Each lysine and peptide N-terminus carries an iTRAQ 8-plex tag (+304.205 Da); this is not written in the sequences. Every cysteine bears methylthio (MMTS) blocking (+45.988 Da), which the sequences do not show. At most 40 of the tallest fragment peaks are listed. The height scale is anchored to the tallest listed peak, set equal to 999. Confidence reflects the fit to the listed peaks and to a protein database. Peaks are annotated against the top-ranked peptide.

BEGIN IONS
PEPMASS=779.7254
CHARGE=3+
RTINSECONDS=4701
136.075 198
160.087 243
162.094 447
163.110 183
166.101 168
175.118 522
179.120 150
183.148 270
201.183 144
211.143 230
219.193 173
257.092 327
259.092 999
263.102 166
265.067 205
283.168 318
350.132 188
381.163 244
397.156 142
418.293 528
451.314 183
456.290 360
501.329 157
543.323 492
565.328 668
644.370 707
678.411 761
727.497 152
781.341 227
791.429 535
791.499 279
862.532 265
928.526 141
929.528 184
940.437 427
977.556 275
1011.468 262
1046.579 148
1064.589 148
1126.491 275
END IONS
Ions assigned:
y1: 175.12
y4: 456.29
y5: 543.32
y6: 644.37
y7: 791.43
y8: 940.44
y9: 1011.47
y10: 1126.49
b1: 418.29
b2: 565.33
b3: 678.41
b4: 791.50
b5: 862.53
b6: 977.56
b7: 1064.59
b2-CH4SO: 501.33
b4-CH4SO: 727.50
b7-H2O: 1046.58
PL-CO internal: 183.15
PL internal: 211.14
FD internal: 263.10
DSF internal: 350.13
Matches:
* LM(ox)LLADSFDACFTSPLAR 99%
Error: +0.9 ppm
Intensity explained: 63%
Measured neutral mass: 2336.154 Da
Stretches of unproven order: P15-A17

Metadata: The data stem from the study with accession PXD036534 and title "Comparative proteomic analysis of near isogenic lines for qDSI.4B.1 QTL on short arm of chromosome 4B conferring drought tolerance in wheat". Sample organism: Triticum aestivum. Sample details: strain: near-isogenic line pair qDSI.4B.1-8; material: flag leaf; time: 7 days after anthesis; fraction: 8. Digestion: trypsin. The data come from Q Exactive HF.